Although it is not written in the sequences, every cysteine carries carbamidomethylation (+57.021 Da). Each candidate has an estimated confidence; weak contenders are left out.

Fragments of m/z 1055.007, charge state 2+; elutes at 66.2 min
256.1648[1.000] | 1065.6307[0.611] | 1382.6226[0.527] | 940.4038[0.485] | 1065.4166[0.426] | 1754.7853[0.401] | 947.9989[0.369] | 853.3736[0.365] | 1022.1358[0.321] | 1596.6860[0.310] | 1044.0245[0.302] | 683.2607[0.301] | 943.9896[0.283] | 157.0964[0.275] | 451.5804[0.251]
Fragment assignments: 157.0964 (b2); 256.1648 (b3); 683.2607 (y5); 853.3736 (y7); 940.4038 (y8); 1754.7853 (y16)
Putative peptide: GVVVATDVDEALSAVDMMMR (90%)
Modifications: none
Chemical formula: C87H149N23O31S3
Calculated mass: 2107.9952 Da
Share of listed intensity explained: 45%
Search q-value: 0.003
Precursor neutral mass: 2107.999 Da

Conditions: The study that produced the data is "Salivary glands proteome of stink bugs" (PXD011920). Comparative proteomics of salivary glands from two phytophagous stink bugs, the invasive brown marmorated stink bug and the native southern green stink bug, to characterise salivary proteins potentially involved in plant-insect interactions. Salivary glands were dissected from mature females of each species and analysed by LC-MS/MS. Conditions of this sample: material: salivary glands (mature females); extract: soluble protein, trypsin digest. The enzyme used for digestion was trypsin. Instrument of acquisition: Q Exactive Plus.